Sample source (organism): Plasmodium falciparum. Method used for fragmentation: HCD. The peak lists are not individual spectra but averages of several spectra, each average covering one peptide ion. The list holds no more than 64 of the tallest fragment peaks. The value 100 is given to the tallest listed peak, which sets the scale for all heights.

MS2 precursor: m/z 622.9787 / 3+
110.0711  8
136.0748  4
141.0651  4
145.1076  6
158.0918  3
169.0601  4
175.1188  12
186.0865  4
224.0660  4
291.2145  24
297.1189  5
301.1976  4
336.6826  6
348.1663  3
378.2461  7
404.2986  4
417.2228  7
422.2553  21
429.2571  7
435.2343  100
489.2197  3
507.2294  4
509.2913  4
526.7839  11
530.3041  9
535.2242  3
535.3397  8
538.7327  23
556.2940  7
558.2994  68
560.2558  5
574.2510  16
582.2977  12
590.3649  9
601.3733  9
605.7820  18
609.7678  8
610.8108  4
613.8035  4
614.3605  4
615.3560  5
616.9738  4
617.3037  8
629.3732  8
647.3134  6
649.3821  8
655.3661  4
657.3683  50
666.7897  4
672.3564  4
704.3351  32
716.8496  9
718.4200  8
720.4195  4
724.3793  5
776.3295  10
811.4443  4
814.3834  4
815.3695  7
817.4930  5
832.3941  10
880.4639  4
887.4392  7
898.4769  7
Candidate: [iTRAQ4plex]-GLGGEVPGSHQGPDPYR 0.99
Formula: C78[13C]3H123N24[15N]O26; Bond coverage: 10 of 16; Order taken from the database: G1-G4, P7-G8, P13-D14, P15-Y16
Assignments:
110.0711  immonium H
136.0748  immonium Y
145.1076  whole tag
158.0918  y1-17
175.1188  y1
186.0865  int QG
417.2228  y3-18
429.2571  b4
435.2343  y3
507.2294  int PGSHQ
530.3041  a5
558.2994  b5
582.2977  b11(2+)
605.7820  y11(2+)
610.8108  b12(2+)
616.9738  precursor-18(3+)
617.3037  precursor-17(3+)
629.3732  a6
647.3134  y5
657.3683  b6
704.3351  y6
716.8496  b14(2+)
811.4443  b8
814.3834  y7-18
815.3695  y7-17
832.3941  y7
880.4639  b9-18
898.4769  b9